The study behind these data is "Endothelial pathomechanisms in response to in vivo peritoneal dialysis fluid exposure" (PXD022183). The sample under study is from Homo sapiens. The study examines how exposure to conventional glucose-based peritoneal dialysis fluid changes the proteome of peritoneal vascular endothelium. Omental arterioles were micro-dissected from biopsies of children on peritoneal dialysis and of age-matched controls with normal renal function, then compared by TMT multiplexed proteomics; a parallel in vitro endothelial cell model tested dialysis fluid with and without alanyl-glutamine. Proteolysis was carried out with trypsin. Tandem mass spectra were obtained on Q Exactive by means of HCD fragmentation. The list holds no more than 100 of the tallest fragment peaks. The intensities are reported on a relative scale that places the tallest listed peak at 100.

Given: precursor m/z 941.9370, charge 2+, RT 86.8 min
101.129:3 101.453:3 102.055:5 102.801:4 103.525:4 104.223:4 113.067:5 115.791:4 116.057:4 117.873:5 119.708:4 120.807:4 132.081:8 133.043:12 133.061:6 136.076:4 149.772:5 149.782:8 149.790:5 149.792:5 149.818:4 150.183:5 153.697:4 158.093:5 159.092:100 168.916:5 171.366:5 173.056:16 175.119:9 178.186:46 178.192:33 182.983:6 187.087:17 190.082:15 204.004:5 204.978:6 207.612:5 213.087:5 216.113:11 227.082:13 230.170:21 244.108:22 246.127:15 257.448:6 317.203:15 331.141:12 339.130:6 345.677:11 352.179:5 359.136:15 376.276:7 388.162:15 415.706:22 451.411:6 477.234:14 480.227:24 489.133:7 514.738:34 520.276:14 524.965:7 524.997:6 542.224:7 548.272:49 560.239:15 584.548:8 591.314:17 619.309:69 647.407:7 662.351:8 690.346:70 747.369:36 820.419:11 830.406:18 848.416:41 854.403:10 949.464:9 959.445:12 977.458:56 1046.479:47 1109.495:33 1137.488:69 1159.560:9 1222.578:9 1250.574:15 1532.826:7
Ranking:
- (+229.16)-SC(+57.02)AAAGTEC(+57.02)LISGWGN - confident
Mass error: +2.2 ppm
Matched intensity: 61%
Bonds covered: 12 of 15
Species: Sus scrofa
Observed mass: 1881.859 Da
Cleavage: one end was not made by the enzyme
Order not fixed by the main ion series: I11-W14
Fragment ions:
133.06  y1
190.08  y2
317.20  b1
477.23  b2
548.27  b3
619.31  b4
690.35  b5
747.37  b6
848.42  b7
977.46  b8
1137.49  b9
1250.57  b10
173.06  y2-NH3
359.14  y3-NH3
830.41  b7-H2O
959.45  b8-H2O
520.28  a3
591.31  a4
662.35  a5
820.42  a7
949.46  a8
1109.50  a9
1222.58  a10
216.11  int GW-CO
244.11  int GW
331.14  int SGW
388.16  int SGWG
102.06  Imm-E
133.04  Imm-C(cam)
159.09  Imm-W
230.17  intact tag